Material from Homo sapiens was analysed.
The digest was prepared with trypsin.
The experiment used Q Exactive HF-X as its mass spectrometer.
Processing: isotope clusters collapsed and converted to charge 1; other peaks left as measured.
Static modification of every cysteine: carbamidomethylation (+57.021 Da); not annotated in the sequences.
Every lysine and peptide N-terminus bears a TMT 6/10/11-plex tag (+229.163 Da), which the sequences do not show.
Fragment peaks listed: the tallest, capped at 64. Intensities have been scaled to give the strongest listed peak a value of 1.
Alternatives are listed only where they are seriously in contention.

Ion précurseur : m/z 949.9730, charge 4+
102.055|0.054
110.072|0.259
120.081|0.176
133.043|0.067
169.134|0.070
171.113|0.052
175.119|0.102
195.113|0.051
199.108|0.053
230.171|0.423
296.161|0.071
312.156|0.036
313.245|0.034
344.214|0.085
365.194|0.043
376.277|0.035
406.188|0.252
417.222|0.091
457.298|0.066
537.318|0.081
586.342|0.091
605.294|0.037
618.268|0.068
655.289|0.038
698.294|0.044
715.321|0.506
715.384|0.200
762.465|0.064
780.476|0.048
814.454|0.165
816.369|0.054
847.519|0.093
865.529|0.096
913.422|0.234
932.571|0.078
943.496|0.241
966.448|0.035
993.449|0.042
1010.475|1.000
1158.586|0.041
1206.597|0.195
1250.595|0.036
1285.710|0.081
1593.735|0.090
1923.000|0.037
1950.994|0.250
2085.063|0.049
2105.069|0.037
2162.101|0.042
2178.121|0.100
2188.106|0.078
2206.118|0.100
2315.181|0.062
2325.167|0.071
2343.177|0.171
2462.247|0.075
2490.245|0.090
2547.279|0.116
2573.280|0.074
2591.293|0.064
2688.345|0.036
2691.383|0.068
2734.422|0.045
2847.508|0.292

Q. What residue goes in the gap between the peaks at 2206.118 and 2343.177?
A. The interval measures 137.059 and matches histidine (H), residue mass 137.059.

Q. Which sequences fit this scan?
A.
1. NLEEVEFCVEDKPGTHFTPVPPTPPDACR [99%]

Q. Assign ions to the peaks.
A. immonium E = 102.055, immonium H = 110.072, immonium F = 120.081, immonium C(cam) = 133.043, internal-TP-28 = 171.113, y1 = 175.119, internal-PP = 195.113, internal-TP = 199.108, cleaved tag = 230.171, internal-PPT = 296.161, b1 = 344.214, y3 = 406.188, b2 = 457.298, b3 = 586.342, internal-PPTPPD = 605.294, y5 = 618.268, y6-17 = 698.294, y6 = 715.321, b4 = 715.384, b5 = 814.454, y7 = 816.369, y8 = 913.422, b6 = 943.496, y9-17 = 993.449, y9 = 1010.475, y11 = 1206.597, b8 = 1250.595, b11 = 1593.735, a12 = 1923.000, b12 = 1950.994, b14 = 2105.069, a15 = 2178.121, b15-18 = 2188.106, b15 = 2206.118, a16 = 2315.181, b16-18 = 2325.167, b16 = 2343.177, a17 = 2462.247, b17 = 2490.245, y21 = 2547.279, b18-18 = 2573.280, b18 = 2591.293, b19 = 2688.345

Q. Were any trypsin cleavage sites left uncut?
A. No missed sites.